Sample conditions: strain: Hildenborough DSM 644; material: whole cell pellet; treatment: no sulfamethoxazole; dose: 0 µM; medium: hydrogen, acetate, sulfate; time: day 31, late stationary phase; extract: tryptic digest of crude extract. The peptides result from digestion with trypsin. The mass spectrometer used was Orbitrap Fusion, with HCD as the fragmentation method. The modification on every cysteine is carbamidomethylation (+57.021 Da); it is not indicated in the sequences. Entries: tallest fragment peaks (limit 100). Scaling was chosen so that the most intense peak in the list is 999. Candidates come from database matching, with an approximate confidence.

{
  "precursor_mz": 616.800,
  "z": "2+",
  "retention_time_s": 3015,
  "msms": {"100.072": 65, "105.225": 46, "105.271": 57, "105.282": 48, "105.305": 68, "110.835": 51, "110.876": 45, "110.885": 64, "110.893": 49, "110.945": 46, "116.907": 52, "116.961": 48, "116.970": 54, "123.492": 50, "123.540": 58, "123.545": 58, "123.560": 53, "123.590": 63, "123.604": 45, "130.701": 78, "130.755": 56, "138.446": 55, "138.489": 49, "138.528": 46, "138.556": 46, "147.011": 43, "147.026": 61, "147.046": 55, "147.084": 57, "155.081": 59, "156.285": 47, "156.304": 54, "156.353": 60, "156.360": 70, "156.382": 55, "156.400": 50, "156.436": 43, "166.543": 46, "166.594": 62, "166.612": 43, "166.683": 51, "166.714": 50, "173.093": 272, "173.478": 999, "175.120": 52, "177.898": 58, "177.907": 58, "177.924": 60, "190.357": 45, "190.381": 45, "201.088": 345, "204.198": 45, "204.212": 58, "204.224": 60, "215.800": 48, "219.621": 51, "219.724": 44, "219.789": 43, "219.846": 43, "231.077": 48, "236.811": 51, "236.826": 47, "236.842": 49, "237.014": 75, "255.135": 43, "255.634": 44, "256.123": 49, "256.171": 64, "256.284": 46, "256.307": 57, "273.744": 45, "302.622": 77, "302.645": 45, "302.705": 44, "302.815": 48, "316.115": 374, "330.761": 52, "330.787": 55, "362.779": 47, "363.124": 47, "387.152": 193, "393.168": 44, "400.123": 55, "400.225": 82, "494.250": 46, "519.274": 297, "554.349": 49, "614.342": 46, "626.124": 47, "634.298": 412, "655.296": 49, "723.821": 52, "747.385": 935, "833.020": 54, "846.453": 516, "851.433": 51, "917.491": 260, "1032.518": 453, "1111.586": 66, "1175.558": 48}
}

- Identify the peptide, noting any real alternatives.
    AEDAVLDCLAR, probability 0.99

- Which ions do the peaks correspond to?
  173.093 a2, 175.120 y1, 201.088 b2, 316.115 b3, 387.152 b4, 519.274 y4, 634.298 y5, 747.385 y6, 846.453 y7, 917.491 y8, 1032.518 y9

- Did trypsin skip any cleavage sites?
  None were missed.

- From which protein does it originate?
  Glutamyl-tRNA(Gln) amidotransferase subunit A (gatA, Q72DX1), residues 23 to 33.

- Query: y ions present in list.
  y1, y4, y5, y6, y7, y8 and y9.

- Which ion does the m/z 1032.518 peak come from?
  Peak m/z 1032.518 -> y9: the last 9 residues (DAVLDCLAR), charge 1+.